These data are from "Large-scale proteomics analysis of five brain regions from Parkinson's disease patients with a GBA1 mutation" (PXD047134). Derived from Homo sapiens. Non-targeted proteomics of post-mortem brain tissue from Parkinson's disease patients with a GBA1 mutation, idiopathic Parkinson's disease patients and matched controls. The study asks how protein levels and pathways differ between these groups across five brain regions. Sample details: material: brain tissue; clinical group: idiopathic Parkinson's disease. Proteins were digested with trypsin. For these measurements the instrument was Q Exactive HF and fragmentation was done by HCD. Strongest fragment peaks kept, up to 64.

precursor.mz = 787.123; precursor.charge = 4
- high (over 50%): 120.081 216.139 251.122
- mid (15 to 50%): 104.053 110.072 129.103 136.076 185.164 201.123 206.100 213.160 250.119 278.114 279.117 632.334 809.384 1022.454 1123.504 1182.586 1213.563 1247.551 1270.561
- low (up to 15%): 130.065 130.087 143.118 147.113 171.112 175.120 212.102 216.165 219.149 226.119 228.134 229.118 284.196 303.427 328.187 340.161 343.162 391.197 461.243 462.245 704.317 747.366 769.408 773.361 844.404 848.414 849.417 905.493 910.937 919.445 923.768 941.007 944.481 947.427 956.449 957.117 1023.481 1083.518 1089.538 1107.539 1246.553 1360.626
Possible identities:
1. MFVDLNPDSDKIIYSHFTCATDTENIR, 90%
PTMs: none; Elemental formula: C137H209N35O46S2; Theoretical neutral mass: 3144.4532 Da; Share of listed intensity explained: 49%; Backbone bonds with an ion: 12 of 26; Measured neutral mass: 3144.463 Da; Order not fixed by the main ion series: M1-F2, V3-N6, P7-D8, S9-S15, T23-I26
Fragment annotation: 175.120 is y1 | 632.334 is y5 | 747.366 is y6 | 848.414 is y7 | 919.445 is y8 | 1022.454 is y9 | 1123.504 is y10 | 1270.561 is y11 | 704.317 is y12 2+ | 1107.539 is y19 2+ | 1213.563 is y21 2+ | 809.384 is y21 3+ | 956.449 is y25 3+ | 279.117 is b2 | 251.122 is a2 | 201.123 is int DL-CO | 212.102 is int NP | 228.134 is int LN | 229.118 is int DL | 328.187 is int VDL | 343.162 is int DLN | 104.053 is imm M | 110.072 is imm H | 120.081 is imm F | 136.076 is imm Y | 849.417 is y7 isotope